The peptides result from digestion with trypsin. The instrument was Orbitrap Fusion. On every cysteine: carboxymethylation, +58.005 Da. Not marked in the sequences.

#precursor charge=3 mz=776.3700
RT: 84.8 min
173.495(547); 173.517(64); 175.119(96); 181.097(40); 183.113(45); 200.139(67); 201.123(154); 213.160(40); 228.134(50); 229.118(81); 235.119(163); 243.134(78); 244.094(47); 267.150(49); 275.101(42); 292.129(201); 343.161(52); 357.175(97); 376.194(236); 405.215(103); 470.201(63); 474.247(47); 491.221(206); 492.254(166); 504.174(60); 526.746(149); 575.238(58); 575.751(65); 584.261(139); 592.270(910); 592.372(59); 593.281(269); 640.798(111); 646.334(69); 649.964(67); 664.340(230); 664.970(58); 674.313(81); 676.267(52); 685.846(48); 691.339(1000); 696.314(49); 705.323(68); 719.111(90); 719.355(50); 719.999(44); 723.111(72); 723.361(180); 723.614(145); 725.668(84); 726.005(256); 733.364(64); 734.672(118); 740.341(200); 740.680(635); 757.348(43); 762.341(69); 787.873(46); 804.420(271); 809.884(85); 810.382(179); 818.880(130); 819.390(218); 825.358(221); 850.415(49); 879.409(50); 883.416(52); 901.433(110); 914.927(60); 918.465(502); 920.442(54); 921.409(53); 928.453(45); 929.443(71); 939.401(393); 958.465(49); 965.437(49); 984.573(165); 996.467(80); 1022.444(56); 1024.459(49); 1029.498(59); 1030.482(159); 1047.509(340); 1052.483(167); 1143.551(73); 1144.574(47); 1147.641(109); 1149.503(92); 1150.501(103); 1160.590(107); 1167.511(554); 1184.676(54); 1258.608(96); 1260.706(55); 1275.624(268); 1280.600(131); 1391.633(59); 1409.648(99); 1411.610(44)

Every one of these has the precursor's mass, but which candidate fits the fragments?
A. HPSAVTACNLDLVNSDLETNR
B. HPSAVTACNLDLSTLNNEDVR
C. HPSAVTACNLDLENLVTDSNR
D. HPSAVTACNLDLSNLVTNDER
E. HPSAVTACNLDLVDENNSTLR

The answer is C.

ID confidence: almost certain
What each peak is:
* 691.339 = y6
* 592.270 = y5
* 1167.511 = b11
* 918.465 = y8
* 939.401 = b9
* 1047.509 = y9
* 804.420 = y7
* 1275.624 = y11
* 376.194 = y3
* 664.340 = b7
* 825.358 = b8
* 491.221 = y4
* 810.382 = b15-17^2
* 1052.483 = b10
* 492.254 = b5
* 235.119 = b2
* 1030.482 = y9-17
* 201.123 = internal-VT
* 526.746 = b10^2
* 584.261 = b11^2
* 1280.600 = b12
* 818.880 = b15^2
* 640.798 = b12^2
* 901.433 = y8-17
* 1160.590 = y10
* 1150.501 = b11-18 iso1
* 1409.648 = b13
* 357.175 = internal-LEN
* 1258.608 = y11-17
* 175.119 = y1
* 1149.503 = b11-18
* 809.884 = b15-18^2
* 229.118 = internal-LD
* 674.313 = y6-17
* 243.134 = internal-LE
* 1143.551 = y10-17
* 646.334 = b7-18
* 762.341 = b14^2
* 705.323 = b13^2
* 200.139 = internal-NL-28
* 575.751 = b11-17^2
* 470.201 = b9^2
* 504.174 = internal-CNLD
* 1391.633 = b13-18
* 1029.498 = y9-18
* 575.238 = y5-17
* 343.161 = internal-NLD
* 228.134 = internal-NL
* 696.314 = b13-18^2
* 685.846 = y12-18^2
* 474.247 = b5-18
* 244.094 = internal-EN
* 183.113 = internal-VT-18
* 213.160 = internal-LV